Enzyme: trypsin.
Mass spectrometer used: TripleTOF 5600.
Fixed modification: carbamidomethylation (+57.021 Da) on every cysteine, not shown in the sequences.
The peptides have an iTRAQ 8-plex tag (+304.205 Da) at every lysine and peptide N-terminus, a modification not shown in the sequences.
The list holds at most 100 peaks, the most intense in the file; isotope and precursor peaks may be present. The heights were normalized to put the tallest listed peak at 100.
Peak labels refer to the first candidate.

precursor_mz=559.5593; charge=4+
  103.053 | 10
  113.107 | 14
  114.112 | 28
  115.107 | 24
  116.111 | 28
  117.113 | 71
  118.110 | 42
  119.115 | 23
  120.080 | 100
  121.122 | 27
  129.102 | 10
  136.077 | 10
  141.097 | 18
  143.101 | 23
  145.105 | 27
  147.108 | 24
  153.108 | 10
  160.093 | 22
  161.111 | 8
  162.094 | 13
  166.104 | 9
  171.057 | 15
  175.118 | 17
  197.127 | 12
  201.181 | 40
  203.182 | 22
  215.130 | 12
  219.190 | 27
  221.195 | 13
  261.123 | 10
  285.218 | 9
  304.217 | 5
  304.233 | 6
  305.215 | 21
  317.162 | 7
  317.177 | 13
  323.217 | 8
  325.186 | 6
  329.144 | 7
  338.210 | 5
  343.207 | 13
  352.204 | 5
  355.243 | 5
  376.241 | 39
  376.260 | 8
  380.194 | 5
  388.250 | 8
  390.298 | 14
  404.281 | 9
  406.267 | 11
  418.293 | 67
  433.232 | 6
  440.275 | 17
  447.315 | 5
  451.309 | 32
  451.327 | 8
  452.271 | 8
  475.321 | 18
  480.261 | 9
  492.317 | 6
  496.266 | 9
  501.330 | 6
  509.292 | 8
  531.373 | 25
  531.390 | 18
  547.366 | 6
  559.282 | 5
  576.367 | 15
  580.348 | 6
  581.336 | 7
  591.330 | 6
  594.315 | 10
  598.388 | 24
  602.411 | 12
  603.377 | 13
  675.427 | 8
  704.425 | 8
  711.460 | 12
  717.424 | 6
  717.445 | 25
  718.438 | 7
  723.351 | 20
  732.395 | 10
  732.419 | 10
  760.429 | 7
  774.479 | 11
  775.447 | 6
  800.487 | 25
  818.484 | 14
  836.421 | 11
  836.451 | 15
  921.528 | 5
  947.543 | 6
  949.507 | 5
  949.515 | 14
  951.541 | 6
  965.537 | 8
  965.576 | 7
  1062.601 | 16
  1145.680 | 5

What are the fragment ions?
175.12 is y1, 343.21 is y3, 480.26 is y4, 594.32 is y5, 723.35 is y6, 836.45 is y7, 949.52 is y8, 317.18 is y8 3+, 1062.60 is y9, 376.24 is b1, 475.32 is b2, 603.38 is b3, 732.42 is b4, 447.32 is a2, 704.43 is a4, 113.11 is tag reporter, 114.11 is tag reporter, 115.11 is tag reporter, 116.11 is tag reporter, 117.11 is tag reporter, 118.11 is tag reporter, 119.12 is tag reporter, 121.12 is tag reporter

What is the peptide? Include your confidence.
AVQEIAEQLLLENHPAR
Confidence: almost certain

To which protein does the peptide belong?
Dystonin (Dst, Q91ZU6), residues 757 to 773.

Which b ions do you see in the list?
b1, b2, b3 and b4.

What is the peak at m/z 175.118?
Peak at m/z 175.118, assigned y1: the last residue (R), charge 1+.

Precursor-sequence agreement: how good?
Computed m/z 559.5654, giving -10.9 ppm error.